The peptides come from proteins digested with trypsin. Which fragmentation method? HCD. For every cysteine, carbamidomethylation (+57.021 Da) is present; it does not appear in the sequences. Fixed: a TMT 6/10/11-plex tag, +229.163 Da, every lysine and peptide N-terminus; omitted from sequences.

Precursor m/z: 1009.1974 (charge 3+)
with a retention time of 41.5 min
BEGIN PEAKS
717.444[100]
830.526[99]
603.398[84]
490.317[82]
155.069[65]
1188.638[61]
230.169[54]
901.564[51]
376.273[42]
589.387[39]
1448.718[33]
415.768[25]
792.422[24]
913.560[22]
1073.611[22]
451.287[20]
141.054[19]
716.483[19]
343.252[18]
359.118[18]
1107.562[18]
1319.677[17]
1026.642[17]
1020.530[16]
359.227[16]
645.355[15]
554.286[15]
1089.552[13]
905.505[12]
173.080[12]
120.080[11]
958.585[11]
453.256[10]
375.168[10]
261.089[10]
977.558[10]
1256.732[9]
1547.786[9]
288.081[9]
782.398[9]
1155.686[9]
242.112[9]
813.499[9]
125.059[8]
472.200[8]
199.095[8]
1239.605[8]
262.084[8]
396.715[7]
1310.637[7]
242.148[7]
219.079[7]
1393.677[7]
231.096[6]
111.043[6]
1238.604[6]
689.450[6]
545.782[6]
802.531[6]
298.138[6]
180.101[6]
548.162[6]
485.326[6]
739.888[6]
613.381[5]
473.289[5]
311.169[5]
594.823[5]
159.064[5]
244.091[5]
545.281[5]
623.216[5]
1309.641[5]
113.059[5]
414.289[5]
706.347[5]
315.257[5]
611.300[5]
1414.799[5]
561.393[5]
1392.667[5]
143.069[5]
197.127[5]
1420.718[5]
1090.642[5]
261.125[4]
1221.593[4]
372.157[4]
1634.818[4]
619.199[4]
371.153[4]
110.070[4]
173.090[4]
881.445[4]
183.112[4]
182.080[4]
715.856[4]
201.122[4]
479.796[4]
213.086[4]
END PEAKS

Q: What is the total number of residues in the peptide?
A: Length: 23 residues.

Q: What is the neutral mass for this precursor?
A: Computed: 3024.570 Da. Method: (m/z − 1.00728) × 3.

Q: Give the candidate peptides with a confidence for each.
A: LFVQLAGDDMEVSATELM(+15.99)NILNK
Confidence in the match: 0.99

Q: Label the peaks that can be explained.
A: 376.273 (y1); 603.398 (y3); 716.483 (y4); 415.768 (y5 2+); 977.558 (y6); 1090.642 (y7); 343.252 (b1); 490.317 (b2); 589.387 (b3); 717.444 (b4); 830.526 (b5); 901.564 (b6); 958.585 (b7); 1073.611 (b8); 1188.638 (b9); 1319.677 (b10); 1448.718 (b11); 1547.786 (b12); 1634.818 (b13); 473.289 (y2-NH3); 913.560 (y6-CH4SO); 1026.642 (y7-CH4SO); 1155.686 (y8-CH4SO); 1256.732 (y9-CH4SO); 1414.799 (y11-CH4SO); 813.499 (b5-NH3); 315.257 (a1); 561.393 (a3); 689.450 (a4); 802.531 (a5); 1420.718 (a11); 173.090 (internal AT); 213.086 (internal TE-H2O); 231.096 (internal TE); 242.148 (internal QL); 244.091 (internal AGD); 261.089 (internal ME); 261.125 (internal LM(+15.99)); 262.084 (internal M(+15.99)N); 288.081 (internal GDD); 359.118 (internal AGDD); 375.168 (internal LM(+15.99)N); 120.080 (imm. F); 230.169 (whole tag)

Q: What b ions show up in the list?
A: b1, b2, b3, b4, b5, b6, b7, b8, b9, b10, b11, b12 and b13.

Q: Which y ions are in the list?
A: y1, y3, y4, y5, y6 and y7.

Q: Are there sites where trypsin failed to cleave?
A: It has none.

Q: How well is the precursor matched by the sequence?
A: The error is -7.1 ppm, given a calculated m/z of 1009.2045.